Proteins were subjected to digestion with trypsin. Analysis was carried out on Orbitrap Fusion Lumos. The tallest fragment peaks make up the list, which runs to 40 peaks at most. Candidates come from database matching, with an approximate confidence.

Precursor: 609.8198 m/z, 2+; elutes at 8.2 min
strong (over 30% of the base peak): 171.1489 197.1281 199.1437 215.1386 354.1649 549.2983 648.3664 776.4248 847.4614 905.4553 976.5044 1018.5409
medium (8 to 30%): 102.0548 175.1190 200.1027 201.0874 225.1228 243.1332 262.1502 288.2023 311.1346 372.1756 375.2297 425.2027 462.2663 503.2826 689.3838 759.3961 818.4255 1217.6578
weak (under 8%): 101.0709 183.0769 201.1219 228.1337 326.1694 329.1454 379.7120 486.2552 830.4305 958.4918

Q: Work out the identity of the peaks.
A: 175.1190: y1 +R, 262.1502: y2 +S, 462.2663: y4 +SL, 549.2983: y5 +S, 648.3664: y6 +V, 776.4248: y7 +Q, 847.4614: y8 +A, 976.5044: y9 +E, 243.1332: b2 +EL, 372.1756: b3 +E, 759.3961: y7-NH3, 379.7120: y7-H2O++, 830.4305: y8-NH3, 958.4918: y9-H2O, 225.1228: b2-H2O, 354.1649: b3-H2O, 425.2027: b4-H2O, 102.0548: a1, 215.1386: a2, 183.0769: EA-H2O internal, 200.1027: AQ internal, 201.0874: EA internal, 201.1219: SL internal, 228.1337: QV internal, 311.1346: EAQ-H2O internal, 329.1454: EAQ internal, 101.0709: Imm-Q

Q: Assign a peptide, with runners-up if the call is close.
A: ELEAQVSSLSR (confidence 99%)